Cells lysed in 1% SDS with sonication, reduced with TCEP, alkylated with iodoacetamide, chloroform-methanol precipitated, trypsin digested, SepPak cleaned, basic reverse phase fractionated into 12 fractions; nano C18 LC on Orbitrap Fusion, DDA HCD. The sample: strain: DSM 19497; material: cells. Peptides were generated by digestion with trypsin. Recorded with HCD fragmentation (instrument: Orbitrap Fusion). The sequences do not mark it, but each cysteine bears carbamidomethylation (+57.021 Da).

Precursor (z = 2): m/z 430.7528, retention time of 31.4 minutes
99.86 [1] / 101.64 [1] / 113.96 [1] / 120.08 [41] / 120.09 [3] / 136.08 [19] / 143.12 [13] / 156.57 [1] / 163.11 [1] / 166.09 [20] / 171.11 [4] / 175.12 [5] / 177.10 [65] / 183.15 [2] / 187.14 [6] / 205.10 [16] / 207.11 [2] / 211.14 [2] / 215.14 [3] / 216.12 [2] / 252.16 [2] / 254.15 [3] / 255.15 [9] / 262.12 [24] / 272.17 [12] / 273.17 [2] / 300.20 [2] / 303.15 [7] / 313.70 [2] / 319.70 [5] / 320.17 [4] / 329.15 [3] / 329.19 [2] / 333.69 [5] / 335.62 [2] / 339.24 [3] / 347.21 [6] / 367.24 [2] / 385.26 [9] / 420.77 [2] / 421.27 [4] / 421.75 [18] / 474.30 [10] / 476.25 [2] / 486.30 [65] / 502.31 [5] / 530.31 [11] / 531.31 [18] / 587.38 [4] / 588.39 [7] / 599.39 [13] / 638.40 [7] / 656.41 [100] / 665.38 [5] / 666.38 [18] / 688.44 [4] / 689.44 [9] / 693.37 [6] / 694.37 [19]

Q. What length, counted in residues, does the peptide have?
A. Residue count: 8.

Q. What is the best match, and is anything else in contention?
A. GFGLTIPR (99%)

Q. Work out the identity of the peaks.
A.
175.12: y1+
272.17: y2+
385.26: y3+
486.30: y4+
599.39: y5+
300.20: y5++
656.41: y6+
205.10: b2+
262.12: b3+
476.25: b5+
255.15: y2-NH3+
638.40: y6-H2O+
319.70: y6-H2O++
177.10: a2+
421.75: prec-H2O++
143.12: internal-GL-CO
171.11: internal-GL
183.15: internal-IP-CO
187.14: internal-LT-CO
211.14: internal-IP
215.14: internal-LT
120.08: Imm-F

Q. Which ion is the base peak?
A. m/z 656.41 is identified as y6+, representing the last 6 residues (GLTIPR), charge 1+.

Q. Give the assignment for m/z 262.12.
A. The peak at m/z 262.12 is the ion b3+, which here means the first 3 residues (GFG), charge 1+.

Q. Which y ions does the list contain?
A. y1, y2, y3, y4, y5 and y6.